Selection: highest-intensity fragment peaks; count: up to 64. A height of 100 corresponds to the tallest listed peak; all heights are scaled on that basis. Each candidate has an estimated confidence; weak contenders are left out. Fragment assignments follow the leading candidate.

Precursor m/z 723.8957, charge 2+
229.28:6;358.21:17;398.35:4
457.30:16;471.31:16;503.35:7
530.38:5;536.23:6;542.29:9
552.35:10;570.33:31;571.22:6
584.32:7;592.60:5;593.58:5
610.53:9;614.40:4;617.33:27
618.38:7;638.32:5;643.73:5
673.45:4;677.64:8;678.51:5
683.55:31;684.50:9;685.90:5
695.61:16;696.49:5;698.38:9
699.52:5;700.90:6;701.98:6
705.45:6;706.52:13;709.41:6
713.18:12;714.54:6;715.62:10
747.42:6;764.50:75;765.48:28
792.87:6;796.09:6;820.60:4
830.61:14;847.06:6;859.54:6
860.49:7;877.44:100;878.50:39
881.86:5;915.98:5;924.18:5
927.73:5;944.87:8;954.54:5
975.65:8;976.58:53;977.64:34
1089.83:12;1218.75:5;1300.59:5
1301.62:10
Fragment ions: 229.28 b2; 358.21 b3; 471.31 b4; 503.35 y4; 542.29 a5; 552.35 b5-H2O; 570.33 b5; 571.22 b5 M+1; 617.33 y5; 618.38 y5 M+1; 683.55 b6; 684.50 b6 M+1; 747.42 y6-NH3; 764.50 y6; 765.48 y6 M+1; 830.61 b7; 859.54 y7-H2O; 860.49 y7-NH3; 877.44 y7; 878.50 y7 M+1; 976.58 y8; 977.64 y8 M+1; 1089.83 y9; 1218.75 y10; 1300.59 b11
Peptide call: IDEIVIFNNLEK (confidence 0.99)
Mods: none
Calculated monoisotopic mass: 1445.7766 Da
Precursor error: +0.2 ppm
Cleavages seen: 8 of 11
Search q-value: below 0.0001
Precursor neutral mass: 1445.777 Da
Residues the ladder does not order: I1-D2, N9-E11

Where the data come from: Organisms in this study: Bathymodiolus thermophilus and Bathymodiolus azoricus. Conditions of this sample: material: gill tissue. The protein sample was treated with trypsin for digestion. Low-resolution MS/MS; allow 0.5 m/z on fragment masses.